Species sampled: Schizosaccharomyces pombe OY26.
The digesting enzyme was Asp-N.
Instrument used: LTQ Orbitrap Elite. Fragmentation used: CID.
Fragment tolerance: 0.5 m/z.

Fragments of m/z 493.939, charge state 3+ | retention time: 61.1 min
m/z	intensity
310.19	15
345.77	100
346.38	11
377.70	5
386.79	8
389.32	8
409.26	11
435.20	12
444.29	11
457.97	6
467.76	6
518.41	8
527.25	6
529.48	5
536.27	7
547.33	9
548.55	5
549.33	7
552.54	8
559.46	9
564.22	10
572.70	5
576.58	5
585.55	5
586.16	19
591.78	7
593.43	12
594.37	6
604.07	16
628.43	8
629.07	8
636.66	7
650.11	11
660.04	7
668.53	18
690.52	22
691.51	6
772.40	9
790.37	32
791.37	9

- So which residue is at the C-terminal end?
  Tyrosine, symbol Y.

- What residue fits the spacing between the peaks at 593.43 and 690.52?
  They sit 97.09 apart, and that matches proline (P) (residue mass 97.05).

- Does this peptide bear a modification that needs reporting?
  None.

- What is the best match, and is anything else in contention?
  {"GSELKSTSPLAVKY": "99%"}

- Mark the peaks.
  310.19 is y2+ | 345.77 is y6++ | 389.32 is y7++ | 409.26 is y3+ | 435.20 is b9-H2O++ | 444.29 is b9++ | 536.27 is b11++ | 547.33 is y10++ | 586.16 is b12++ | 593.43 is y5+ | 594.37 is y5+ M+1 | 604.07 is y11++ | 650.11 is b13++ | 668.53 is y12++ | 690.52 is y6+ | 691.51 is y6+ M+1 | 772.40 is b8-H2O+ | 790.37 is b8+ | 791.37 is b8+ M+1

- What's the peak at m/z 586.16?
  The peak at m/z 586.16 is the ion b12++, which here means the first 12 residues (GSELKSTSPLAV), charge 2+.

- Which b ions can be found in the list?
  b8, b9, b11, b12 and b13.

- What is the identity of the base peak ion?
  The identity of the m/z 345.77 peak is y6++: the last 6 residues (PLAVKY), charge 2+.

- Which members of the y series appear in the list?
  y2, y3, y5, y6, y7, y10, y11 and y12.